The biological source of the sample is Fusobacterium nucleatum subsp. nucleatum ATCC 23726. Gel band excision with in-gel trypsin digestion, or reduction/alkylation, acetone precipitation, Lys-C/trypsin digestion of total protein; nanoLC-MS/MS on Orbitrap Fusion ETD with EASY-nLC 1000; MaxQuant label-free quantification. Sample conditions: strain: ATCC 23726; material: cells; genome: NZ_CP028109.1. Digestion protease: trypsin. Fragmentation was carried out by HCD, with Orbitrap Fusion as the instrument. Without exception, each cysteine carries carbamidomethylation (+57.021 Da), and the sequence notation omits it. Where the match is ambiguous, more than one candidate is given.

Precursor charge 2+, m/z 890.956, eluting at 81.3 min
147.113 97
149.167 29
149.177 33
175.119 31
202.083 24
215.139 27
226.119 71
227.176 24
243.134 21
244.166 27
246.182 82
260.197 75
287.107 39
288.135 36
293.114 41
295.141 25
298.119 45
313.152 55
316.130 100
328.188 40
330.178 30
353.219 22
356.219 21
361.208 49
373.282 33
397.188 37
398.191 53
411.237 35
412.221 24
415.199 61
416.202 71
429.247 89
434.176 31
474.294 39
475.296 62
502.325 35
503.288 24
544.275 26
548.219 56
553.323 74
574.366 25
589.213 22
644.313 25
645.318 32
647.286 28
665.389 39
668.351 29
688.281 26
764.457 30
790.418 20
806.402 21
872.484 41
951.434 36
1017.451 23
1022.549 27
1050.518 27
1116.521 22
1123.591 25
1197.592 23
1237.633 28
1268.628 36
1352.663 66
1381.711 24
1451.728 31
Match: SNKVDNTEEVYEILK
ID confidence: near certain, 99%
Other contenders: -
PTMs: none | Formula: C77H125N19O29 | Calculated monoisotopic mass: 1779.8891 Da | Matched intensity: 34% | From protein: Signal recognition particle receptor FtsY (ftsY, D5RCM6) | Position in protein: 97-111 | Protein's organism: Fusobacterium nucleatum | Measured neutral mass: 1779.897 Da
Interpreted peaks:
y1	147.113
b2	202.083
y2	260.197
b3-NH3	313.152
b3	330.178
internal EIL	356.219
y3	373.282
b4-H2O	411.237
b4-NH3	412.221
b4	429.247
y4	502.325
b5	544.275
y5	665.389
y6	764.457
y13^2	790.418
b9	1017.451
y8	1022.549
b10	1116.521
y9	1123.591
y10	1237.633
y11	1352.663
y12	1451.728